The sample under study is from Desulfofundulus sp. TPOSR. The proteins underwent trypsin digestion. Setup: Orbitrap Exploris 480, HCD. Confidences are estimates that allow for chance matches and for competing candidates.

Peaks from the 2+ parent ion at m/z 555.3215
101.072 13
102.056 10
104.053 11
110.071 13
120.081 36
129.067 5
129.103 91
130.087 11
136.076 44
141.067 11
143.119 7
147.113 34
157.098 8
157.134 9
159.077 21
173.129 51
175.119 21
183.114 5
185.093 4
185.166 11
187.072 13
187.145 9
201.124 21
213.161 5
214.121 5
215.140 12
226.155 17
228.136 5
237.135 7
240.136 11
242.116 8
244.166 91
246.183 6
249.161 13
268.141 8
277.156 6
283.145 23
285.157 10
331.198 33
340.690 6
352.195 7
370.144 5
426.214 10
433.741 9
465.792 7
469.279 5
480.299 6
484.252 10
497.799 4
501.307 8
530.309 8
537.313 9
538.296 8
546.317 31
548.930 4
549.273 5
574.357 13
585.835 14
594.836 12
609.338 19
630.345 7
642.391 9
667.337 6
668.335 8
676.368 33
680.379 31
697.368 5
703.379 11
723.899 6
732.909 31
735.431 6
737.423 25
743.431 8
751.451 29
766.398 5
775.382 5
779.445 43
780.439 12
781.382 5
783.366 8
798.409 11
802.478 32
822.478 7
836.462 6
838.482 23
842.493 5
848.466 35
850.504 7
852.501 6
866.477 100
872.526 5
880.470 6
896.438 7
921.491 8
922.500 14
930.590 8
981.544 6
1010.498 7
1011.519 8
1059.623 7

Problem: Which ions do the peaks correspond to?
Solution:
  147.113 y1
  244.166 y2
  331.198 y3
  501.307 y5
  630.345 y6
  743.431 y7
  842.493 y8
  268.141 b2
  480.299 b4
  609.338 b5
  680.379 b6
  340.690 b6²⁺
  779.445 b7
  866.477 b8
  433.741 b8²⁺
  129.103 y1-H2O
  130.087 y1-NH3
  226.155 y2-H2O
  848.466 b8-H2O
  751.451 a7
  838.482 a8
  546.317 precursor-H2O²⁺
  101.072 immonium Q
  102.056 immonium E

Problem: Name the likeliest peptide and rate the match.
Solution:
- [-17.0265]-QRVLEAVSPK 99%

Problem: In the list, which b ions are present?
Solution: b2, b4, b5, b6, b7 and b8.

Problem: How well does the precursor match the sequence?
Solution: With a calculated m/z of 555.3193, the error comes to +4.0 ppm.